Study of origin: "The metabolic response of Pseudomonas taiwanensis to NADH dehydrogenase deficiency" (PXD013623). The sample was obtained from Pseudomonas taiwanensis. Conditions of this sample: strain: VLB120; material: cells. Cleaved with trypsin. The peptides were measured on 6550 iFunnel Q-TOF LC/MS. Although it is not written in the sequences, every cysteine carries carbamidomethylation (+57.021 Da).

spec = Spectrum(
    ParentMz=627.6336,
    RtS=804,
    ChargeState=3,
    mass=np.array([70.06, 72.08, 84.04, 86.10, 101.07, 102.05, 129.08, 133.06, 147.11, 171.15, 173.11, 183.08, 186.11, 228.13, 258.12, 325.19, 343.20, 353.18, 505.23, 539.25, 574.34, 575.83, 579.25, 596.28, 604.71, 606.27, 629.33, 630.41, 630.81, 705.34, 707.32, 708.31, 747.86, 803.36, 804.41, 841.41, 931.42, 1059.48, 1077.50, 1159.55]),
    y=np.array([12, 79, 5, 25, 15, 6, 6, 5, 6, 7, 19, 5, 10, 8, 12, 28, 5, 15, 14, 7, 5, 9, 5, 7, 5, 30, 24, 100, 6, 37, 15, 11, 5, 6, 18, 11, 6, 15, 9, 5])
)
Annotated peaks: 147.11 [y1], 505.23 [y4], 606.27 [y5], 705.34 [y6], 353.18 [y6++], 804.41 [y7], 707.32 [y13++], 1077.50 [b11], 539.25 [b11++], 183.08 [b2-H2O], 803.36 [b8-H2O], 931.42 [b10-H2O], 1059.48 [b11-H2O], 1159.55 [b12-NH3], 102.05 [a1], 228.13 [internal-QV], 579.25 [internal-PHTDAG], 70.06 [immonium P], 72.08 [immonium V], 84.04 [immonium E-H2O], 86.10 [immonium L/I], 101.07 [immonium Q]
Putative IDs:
* EAGLPHTDAGQVVTDNEK, probability 90%
Calculated monoisotopic mass: 1879.8912 Da; Error: -6.5 ppm; Explained intensity: 56%; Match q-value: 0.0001; Protein: Translation initiation factor IF-2 (infB, A0A7L9GLA5); Organism: Pseudomonas taiwanensis